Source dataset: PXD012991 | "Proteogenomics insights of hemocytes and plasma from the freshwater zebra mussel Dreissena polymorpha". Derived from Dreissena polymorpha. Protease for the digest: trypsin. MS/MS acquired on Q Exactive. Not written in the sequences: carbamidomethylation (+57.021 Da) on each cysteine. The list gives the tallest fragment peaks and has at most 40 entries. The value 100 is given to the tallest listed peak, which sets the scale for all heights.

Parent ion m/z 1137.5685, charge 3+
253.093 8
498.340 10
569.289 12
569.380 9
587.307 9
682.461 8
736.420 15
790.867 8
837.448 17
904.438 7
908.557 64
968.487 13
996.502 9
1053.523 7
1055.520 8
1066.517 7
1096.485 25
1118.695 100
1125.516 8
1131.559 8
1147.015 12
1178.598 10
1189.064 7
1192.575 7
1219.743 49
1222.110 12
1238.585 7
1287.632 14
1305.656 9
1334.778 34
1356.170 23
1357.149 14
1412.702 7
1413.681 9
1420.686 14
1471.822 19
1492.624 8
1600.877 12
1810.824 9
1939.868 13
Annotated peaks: 1118.695 = y10 | 908.557 = y8 | 1219.743 = y11 | 1334.778 = y12 | 1096.485 = b19++ | 1356.170 = y23++ | 1471.822 = y13 | 837.448 = b8 | 736.420 = y13++ | 1420.686 = b13 | 1287.632 = y22++ | 1939.868 = b17 | 968.487 = b9 | 569.289 = b6-H2O | 1222.110 = y21++ | 1147.015 = b20++ | 1600.877 = y14 | 1178.598 = y20++ | 498.340 = y4 | 587.307 = b6 | 1305.656 = b12 | 1810.824 = b16 | 569.380 = y5 | 1131.559 = precursor-H2O+++ | 1055.520 = b10 | 790.867 = b14++ | 682.461 = y6 | 253.093 = int. HD | 1412.702 = y24++ | 1053.523 = y18++ | 1192.575 = b11
Candidate peptides:
- TLGDSLIHMSHIDCMVEHDTPLPEIAPIIR, 99%
Molecular formula: C148H240N40O46S3 | Monoisotopic mass: 3409.6833 Da | Precursor neutral mass: 3409.684 Da